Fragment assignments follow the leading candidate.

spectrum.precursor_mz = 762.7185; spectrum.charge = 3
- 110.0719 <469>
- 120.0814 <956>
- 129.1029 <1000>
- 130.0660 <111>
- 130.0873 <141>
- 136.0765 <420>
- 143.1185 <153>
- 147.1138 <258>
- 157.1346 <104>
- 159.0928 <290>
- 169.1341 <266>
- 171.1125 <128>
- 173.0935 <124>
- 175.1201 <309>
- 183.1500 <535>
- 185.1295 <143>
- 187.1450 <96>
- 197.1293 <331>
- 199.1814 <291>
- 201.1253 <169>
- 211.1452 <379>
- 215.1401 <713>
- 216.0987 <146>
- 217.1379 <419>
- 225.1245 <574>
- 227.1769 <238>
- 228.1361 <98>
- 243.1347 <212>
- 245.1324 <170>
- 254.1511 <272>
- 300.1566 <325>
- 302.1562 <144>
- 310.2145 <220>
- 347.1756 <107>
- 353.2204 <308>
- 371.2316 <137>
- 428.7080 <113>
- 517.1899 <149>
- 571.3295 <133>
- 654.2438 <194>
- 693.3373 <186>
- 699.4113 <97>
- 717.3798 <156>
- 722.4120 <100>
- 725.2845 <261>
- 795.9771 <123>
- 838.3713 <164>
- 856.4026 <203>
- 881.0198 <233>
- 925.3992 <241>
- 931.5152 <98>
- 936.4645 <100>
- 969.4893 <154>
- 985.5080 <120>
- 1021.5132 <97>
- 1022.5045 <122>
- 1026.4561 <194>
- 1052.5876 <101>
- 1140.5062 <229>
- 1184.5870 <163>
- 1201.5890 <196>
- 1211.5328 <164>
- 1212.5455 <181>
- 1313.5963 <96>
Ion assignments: y1-H2O at 129.1029; y1-NH3 at 130.0873; immonium Y at 136.0765; y1 at 147.1138; y2-NH3 at 201.1253; a2 at 217.1379; b2 at 245.1324; b3 at 302.1562; y7 at 717.3798; y9 at 931.5152; y18^2+ at 936.4645; y20^2+ at 1021.5132
Proposed peptide: IMGITGYQDSPAVTLADLEAAK and a sodium ion in place of a proton (+21.982 Da), position not fixed by the fragments
Match confidence: 40%
Other candidates: another sequence or form 60%
Observed mass: 2285.134 Da

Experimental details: Digested with trypsin. Note that fragmentation was by HCD.